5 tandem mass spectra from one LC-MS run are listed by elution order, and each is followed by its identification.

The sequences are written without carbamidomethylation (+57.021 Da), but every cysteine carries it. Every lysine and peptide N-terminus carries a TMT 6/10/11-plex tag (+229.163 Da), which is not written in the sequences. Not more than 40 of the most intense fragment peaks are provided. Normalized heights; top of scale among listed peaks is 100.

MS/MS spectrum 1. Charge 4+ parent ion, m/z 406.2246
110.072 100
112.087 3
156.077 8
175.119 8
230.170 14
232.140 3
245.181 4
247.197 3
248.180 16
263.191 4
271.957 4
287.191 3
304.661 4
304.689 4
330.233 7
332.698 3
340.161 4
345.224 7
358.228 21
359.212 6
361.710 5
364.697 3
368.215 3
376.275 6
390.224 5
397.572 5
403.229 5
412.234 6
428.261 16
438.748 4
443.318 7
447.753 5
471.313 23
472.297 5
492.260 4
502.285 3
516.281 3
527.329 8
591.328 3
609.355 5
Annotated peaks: 175.119 = y(1) +R; 232.140 = y(2) +G; 345.224 = y(3) +L; 492.260 = y(4) +M[Oxidation]; 591.328 = y(5) +V; 364.697 = y(6)(2+) +H; 287.191 = b(1) +G; 358.228 = b(2) +A; 471.313 = b(3) +L; 304.689 = b(4)(2+) +H; 361.710 = b(5)(2+) +N; 412.234 = b(6)(2+) +T; 447.753 = b(7)(2+) +A; 516.281 = b(8)(2+) +H; 428.261 = y(4)-CH4SO; 527.329 = y(5)-CH4SO; 332.698 = y(6)-CH4SO(2+); 403.229 = b(6)-H2O(2+); 438.748 = b(7)-H2O(2+); 330.233 = a(2); 443.318 = a(3); 390.224 = parent-CH4SO(4+); 110.072 = immonium H; 112.087 = immonium R-NH3; 230.170 = tag ion
Ranking: {"GALHNTAHVM[Oxidation]LGR": 0.99}
Bonds covered: 12 of 12

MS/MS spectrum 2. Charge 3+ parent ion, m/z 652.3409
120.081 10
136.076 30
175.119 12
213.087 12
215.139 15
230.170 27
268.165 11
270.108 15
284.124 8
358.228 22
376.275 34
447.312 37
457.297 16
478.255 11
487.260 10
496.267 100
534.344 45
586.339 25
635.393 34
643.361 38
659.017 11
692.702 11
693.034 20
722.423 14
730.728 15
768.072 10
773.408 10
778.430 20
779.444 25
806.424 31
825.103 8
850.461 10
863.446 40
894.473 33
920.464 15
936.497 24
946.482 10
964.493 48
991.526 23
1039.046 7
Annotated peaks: 376.275 = y(1) +K; 447.312 = y(2) +A; 534.344 = y(3) +S; 635.393 = y(4) +T; 722.423 = y(5) +S; 779.444 = y(6) +G; 894.473 = y(7) +N[Deamidated]; 991.526 = y(8) +P; 496.267 = y(8)(2+); 358.228 = b(1) +Q; 457.297 = b(2) +V; 586.339 = b(3) +E; 643.361 = b(4) +G; 806.424 = b(5) +Y; 863.446 = b(6) +G; 964.493 = b(7) +T; 487.260 = y(8)-H2O(2+); 946.482 = b(7)-H2O; 778.430 = a(5); 936.497 = a(7); 213.087 = int. PN[Deamidated]; 270.108 = int. PN[Deamidated]G; 136.076 = immonium Y; 230.170 = tag ion
Ranking: {"QVEGYGTPN[Deamidated]GSTSAK": 0.90}
Bonds covered: 14 of 14

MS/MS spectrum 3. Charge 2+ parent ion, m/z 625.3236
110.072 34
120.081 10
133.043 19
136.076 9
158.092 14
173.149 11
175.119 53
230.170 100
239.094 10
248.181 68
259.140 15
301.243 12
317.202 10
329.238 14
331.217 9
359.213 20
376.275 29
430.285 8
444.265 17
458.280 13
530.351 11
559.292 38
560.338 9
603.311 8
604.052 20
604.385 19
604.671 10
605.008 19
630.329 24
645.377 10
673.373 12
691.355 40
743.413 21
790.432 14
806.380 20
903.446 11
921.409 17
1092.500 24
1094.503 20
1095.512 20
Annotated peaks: 175.119 = y(1) +R; 691.355 = y(6); 806.380 = y(7) +D; 921.409 = y(8) +N[Deamidated]; 329.238 = b(1) +V; 444.265 = b(2) +N[Deamidated]; 559.292 = b(3) +D; 630.329 = b(4) +A; 743.413 = b(5) +L; 903.446 = b(6) +C; 158.092 = y(1)-NH3; 259.140 = y(2)-NH3; 301.243 = a(1); 133.043 = immonium C(cam); 230.170 = tag ion
Ranking: {"VN[Deamidated]DALCATR": 0.99}
Bonds covered: 7 of 8

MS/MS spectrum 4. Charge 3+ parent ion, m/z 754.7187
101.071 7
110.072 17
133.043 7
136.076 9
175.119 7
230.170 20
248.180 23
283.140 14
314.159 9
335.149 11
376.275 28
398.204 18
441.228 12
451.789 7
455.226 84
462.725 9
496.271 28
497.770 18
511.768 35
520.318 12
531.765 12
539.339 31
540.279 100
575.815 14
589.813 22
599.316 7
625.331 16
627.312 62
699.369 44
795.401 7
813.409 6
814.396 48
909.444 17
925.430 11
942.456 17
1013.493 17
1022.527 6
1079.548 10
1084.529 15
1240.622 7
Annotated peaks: 376.275 = y(1) +K; 539.339 = y(2) +Y; 699.369 = y(3) +C; 814.396 = y(4) +N[Deamidated]; 942.456 = y(5) +Q; 1013.493 = y(6) +A; 1084.529 = y(7) +A; 1240.622 = y(9) +GV; 496.271 = b(2) +EH; 627.312 = b(3) +M; 314.159 = b(3)(2+); 795.401 = b(5) +PA; 398.204 = b(5)(2+); 909.444 = b(6) +N; 455.226 = b(6)(2+); 1022.527 = b(7) +I; 511.768 = b(7)(2+); 1079.548 = b(8) +G; 540.279 = b(8)(2+); 589.813 = b(9)(2+) +V; 625.331 = b(10)(2+) +A; 925.430 = y(5)-NH3; 531.765 = b(8)-NH3(2+); 599.316 = a(3); 283.140 = int. PAN; 101.071 = immonium Q; 110.072 = immonium H; 133.043 = immonium C(cam); 136.076 = immonium Y; 230.170 = tag ion
Ranking: {"EHMPANIGVAAQN[Deamidated]CYK": 0.95}
Bonds covered: 13 of 15

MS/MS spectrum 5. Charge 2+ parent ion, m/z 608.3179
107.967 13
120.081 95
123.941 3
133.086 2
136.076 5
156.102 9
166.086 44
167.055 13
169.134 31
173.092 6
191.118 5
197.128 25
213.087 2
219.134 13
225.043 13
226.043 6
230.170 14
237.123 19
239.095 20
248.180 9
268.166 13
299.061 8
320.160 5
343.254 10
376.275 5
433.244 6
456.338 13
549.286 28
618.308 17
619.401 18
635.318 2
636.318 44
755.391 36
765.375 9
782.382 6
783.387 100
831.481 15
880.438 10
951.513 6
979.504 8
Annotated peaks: 166.086 = y(1) +F; 237.123 = y(2) +A; 433.244 = y(4) +PV; 549.286 = b(3) +GFD; 636.318 = b(4) +S; 783.387 = b(5) +F; 880.438 = b(6) +P; 979.504 = b(7) +V; 618.308 = b(4)-H2O; 765.375 = b(5)-H2O; 755.391 = a(5); 951.513 = a(7); 169.134 = int. PV-CO; 197.128 = int. PV; 268.166 = int. PVA; 120.081 = immonium F; 230.170 = tag ion
Ranking: {"GFDSFPVAF": 0.99}
Bonds covered: 6 of 8

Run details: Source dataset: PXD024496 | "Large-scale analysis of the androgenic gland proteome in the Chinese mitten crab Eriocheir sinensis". organism=Eriocheir sinensis. Recorded for this sample: material: androgenic gland. Digestion enzyme: trypsin. Run on Q Exactive HF, fragmented with HCD.